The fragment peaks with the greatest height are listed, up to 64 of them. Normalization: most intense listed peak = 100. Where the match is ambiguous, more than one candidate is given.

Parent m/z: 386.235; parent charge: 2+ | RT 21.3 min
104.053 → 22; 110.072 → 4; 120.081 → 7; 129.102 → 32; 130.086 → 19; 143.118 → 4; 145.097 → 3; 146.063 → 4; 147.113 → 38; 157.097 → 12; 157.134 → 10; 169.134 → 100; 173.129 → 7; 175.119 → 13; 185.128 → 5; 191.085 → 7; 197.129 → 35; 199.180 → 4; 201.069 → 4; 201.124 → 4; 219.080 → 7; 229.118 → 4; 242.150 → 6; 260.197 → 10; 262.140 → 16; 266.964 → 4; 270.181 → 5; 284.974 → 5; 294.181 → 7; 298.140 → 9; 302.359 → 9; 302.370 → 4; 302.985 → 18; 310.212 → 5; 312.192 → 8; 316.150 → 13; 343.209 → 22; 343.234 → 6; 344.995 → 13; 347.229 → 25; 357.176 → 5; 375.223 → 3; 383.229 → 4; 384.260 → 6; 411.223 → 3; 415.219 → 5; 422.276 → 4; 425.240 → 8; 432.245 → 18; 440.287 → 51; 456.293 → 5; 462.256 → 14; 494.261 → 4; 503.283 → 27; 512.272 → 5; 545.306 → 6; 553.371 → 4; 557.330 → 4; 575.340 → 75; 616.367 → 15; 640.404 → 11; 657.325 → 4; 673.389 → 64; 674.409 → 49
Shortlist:
* PVLDSLK 99%
Elemental formula: C35H62N8O11 | Monoisotopic mass: 770.4538 Da | Bond coverage: 6 of 6 | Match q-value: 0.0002 | Measured neutral mass: 770.455 Da | Stretches of unproven order: none
Fragment ions: 169.13 a2, 575.34 y5, 674.41 y6, 147.11 y1, 197.13 b2, 129.10 y1-H2O, 347.23 y3, 130.09 y1-NH3, 462.26 y4, 316.15 internal LDS, 260.20 y2, 298.14 internal LDS-H2O, 425.24 b4, 173.13 internal SL-CO, 512.27 b5, 415.22 internal VLDS, 310.21 b3, 229.12 internal LD, 494.26 b5-H2O, 557.33 y5-H2O, 201.12 internal SL

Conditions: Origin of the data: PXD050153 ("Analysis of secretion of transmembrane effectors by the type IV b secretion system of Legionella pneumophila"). The sample originates from Legionella pneumophila. The study asks how transmembrane-domain effectors of Legionella pneumophila are secreted by the type IVb (Dot/Icm) secretion system. Bacterial crude membranes were separated on a sucrose density gradient into 12 fractions, and fractions were analysed by in-gel digestion and LC-MS/MS to profile effector localisation. Some inner membrane samples were urea-extracted before analysis. Proteolysis: trypsin. Instrument and fragmentation method: Q Exactive, HCD.